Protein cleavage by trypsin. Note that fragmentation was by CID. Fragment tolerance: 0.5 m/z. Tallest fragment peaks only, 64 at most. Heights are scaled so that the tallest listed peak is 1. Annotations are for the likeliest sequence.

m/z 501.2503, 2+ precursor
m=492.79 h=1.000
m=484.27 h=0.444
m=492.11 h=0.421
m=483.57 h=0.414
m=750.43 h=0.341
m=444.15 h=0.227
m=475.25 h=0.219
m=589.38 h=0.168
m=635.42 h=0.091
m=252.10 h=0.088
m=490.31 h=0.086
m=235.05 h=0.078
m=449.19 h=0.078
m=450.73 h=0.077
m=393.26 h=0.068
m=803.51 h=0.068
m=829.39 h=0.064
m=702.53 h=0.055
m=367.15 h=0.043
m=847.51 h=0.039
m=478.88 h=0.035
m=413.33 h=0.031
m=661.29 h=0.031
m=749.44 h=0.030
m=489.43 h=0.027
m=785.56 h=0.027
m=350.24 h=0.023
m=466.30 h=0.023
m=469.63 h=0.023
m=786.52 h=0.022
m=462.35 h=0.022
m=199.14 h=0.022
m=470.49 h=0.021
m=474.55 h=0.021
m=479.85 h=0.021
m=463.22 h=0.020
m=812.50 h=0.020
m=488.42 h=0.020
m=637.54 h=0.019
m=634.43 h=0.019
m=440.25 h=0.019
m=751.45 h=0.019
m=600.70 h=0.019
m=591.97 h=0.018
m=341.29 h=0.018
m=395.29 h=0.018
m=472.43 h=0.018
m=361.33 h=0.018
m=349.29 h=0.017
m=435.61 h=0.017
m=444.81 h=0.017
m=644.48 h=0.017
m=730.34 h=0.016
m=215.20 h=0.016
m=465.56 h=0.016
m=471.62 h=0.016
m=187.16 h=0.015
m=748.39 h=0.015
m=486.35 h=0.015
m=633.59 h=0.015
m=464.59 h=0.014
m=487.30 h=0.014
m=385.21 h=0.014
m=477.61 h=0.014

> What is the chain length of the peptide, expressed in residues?
A total of 8 residues.

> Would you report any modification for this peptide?
Yes. Modification list: a heavy SILAC label on K8.

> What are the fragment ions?
  635.42 y5
  750.43 y6
  444.15 y7(2+)
  252.10 b2
  367.15 b3
  661.29 b5
  847.51 b7
  235.05 b2-17
  350.24 b3-17
  829.39 b7-18
  492.11 prec-18(2+)
  751.45 y6 iso1

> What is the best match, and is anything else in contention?
NHDFFSVK(+8) [99%]

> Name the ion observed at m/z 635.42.
m/z 635.42 is assigned as y5, that is, the last 5 residues (FFSVK), charge 1+.

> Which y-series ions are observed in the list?
y5, y6 and y7.